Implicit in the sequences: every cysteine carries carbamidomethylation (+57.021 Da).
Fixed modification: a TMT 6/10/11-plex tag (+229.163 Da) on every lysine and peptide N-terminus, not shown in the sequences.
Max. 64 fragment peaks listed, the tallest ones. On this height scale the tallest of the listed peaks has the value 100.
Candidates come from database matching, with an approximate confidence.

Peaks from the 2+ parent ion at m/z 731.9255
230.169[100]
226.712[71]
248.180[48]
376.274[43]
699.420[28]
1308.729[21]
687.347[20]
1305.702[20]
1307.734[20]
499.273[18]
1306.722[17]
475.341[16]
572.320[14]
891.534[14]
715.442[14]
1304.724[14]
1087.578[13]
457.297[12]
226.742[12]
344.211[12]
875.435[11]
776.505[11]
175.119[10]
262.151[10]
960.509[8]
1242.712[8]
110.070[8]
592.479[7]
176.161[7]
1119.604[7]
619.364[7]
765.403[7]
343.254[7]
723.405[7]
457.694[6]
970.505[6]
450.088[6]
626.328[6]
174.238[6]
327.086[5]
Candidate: NLDDTSLVK - 0.99
Calculated monoisotopic mass: 1461.8445 Da
Precursor error: -5.5 ppm
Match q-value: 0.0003
Order taken from the database: T5-S6
Fragment assignments: intact tag (230.169) | b(1) (344.211) | y(1) (376.274) | b(2) (457.297) | y(2) (475.341) | b(3) (572.320) | b(4) (687.347) | p-NH3^2 (723.405) | y(5) (776.505) | b(6) (875.435) | y(6) (891.534) | b(7)-H2O (970.505) | b(8) (1087.578)

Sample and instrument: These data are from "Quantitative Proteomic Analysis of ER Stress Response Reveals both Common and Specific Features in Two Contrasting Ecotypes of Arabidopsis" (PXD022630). This sample is of Arabidopsis thaliana origin. Sample details: material: whole seedlings. Protease used: trypsin. Spectra from Q Exactive, fragmentation method HCD.